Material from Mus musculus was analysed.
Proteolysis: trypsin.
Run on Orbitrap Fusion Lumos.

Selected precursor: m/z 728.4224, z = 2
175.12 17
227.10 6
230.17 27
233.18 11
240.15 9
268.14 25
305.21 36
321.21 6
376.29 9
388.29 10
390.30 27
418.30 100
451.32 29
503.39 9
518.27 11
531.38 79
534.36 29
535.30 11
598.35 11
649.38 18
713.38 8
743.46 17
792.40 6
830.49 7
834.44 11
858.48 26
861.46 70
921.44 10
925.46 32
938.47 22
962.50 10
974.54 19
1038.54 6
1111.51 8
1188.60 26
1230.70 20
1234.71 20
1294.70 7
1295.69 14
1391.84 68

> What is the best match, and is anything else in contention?
[TMTpro]-LLPDDM[Oxidation]K[TMTpro] (0.99)

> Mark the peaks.
intact tag	305.21
a1	390.30
b1	418.30
y1	451.32
a2	503.39
b2	531.38
y2-CH4SO	534.36
y2	598.35
y3-CH4SO	649.38
y3	713.38
b4	743.46
a5	830.49
b5	858.48
y5-CH4SO	861.46
y5	925.46
y6-CH4SO	974.54
y6	1038.54

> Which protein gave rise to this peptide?
Long-chain-fatty-acid--CoA ligase 5 (Acsl5, Q8JZR0), residues 335 to 341.

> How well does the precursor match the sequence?
Calculation gives m/z 728.4223, hence an error of +0.2 ppm.